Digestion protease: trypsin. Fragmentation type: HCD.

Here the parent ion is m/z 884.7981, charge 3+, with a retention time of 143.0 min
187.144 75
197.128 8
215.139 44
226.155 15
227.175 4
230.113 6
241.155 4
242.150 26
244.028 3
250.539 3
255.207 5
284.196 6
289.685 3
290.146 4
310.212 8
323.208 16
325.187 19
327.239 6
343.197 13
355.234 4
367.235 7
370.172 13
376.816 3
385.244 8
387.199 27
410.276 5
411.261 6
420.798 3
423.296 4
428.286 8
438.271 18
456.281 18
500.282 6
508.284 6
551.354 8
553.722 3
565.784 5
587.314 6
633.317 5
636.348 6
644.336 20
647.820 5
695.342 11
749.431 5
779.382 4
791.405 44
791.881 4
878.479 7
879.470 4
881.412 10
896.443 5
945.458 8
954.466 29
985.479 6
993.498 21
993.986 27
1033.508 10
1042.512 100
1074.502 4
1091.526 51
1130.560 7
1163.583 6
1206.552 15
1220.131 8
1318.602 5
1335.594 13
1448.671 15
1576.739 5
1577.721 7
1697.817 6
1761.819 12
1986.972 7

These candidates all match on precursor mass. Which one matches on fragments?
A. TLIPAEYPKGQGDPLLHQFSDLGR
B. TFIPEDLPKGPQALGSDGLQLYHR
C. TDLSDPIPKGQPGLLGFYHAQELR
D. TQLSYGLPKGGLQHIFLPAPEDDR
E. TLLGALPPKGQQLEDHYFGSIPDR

Option: E; peptide: TLLGALPPKGQQLEDHYFGSIPDR. The b and y ion matches total 1 for A, 0 for B, 0 for C, 3 for D and 21 for E.

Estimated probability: 99%
Explained peaks: 187.144 = a2 | 197.128 = b2-H2O | 215.139 = b2 | 226.155 = internal PK | 227.175 = internal LL | 242.150 = internal QL | 284.196 = internal LLG | 290.146 = y2 | 310.212 = b3-H2O | 323.208 = internal PPK | 355.234 = internal LLGA | 367.235 = b4-H2O | 370.172 = y3-NH3 | 385.244 = b4 | 387.199 = y3 | 428.286 = a5 | 438.271 = b5-H2O | 456.281 = b5 | 500.282 = y4 | 508.284 = internal PPKGQ | 551.354 = b6-H2O | 587.314 = y5 | 636.348 = internal PPKGQQ | 644.336 = y6 | 791.405 = y7 | 881.412 = y15²⁺ | 945.458 = y16²⁺ | 954.466 = y8 | 985.479 = y17-NH3²⁺ | 993.986 = y17²⁺ | 1033.508 = y18-H2O²⁺ | 1042.512 = y18²⁺ | 1074.502 = y9-NH3 | 1091.526 = y9 | 1206.552 = y10 | 1335.594 = y11 | 1448.671 = y12 | 1576.739 = y13 | 1761.819 = y15 | 1986.972 = y17